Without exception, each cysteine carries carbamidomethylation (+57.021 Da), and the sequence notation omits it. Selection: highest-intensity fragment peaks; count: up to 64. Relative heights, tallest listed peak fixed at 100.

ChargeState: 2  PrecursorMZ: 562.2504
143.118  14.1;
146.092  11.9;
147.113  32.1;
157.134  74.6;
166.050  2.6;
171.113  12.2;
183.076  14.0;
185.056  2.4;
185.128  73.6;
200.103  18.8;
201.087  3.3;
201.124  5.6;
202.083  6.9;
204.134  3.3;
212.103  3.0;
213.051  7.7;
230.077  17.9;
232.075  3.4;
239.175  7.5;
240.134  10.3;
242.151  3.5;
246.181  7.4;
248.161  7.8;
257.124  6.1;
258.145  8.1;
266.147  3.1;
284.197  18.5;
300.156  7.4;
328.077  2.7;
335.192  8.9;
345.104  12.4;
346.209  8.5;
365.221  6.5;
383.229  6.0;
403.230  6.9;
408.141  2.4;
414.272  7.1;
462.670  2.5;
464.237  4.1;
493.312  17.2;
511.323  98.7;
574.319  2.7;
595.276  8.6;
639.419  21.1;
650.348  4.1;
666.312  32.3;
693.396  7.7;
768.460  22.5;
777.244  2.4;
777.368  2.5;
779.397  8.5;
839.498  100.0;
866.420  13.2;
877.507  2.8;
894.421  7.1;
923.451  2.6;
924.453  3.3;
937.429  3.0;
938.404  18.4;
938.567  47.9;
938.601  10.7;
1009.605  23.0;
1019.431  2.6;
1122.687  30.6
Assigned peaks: 147.11 -> y1, 248.16 -> y2, 335.19 -> y3, 464.24 -> y4, 595.28 -> y5, 666.31 -> y6, 779.40 -> y7, 894.42 -> y8, 230.08 -> b2, 345.10 -> b3, 213.05 -> b2-NH3, 328.08 -> b3-NH3, 202.08 -> a2
Interpretation: NDDIAMESTK
Posterior probability: 99%
Alternative assignments: none
PTMs: none
Elemental formula: C44H74N12O20S
Precursor error: -0.1 ppm
Backbone bonds with an ion: 8 of 9
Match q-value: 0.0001
Organism: Caenorhabditis elegans
Neutral mass: 1122.486 Da

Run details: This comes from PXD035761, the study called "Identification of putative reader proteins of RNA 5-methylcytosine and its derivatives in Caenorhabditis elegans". Sample species: Caenorhabditis elegans. Recorded for this sample: material: whole worm lysate, RNA bait pulldown; time: gravid adult; medium: NGM plates with E. coli HB101. The enzyme used for digestion was trypsin. Analysis was carried out on Q Exactive. Charge deconvolution was applied to those fragments whose charge was readable.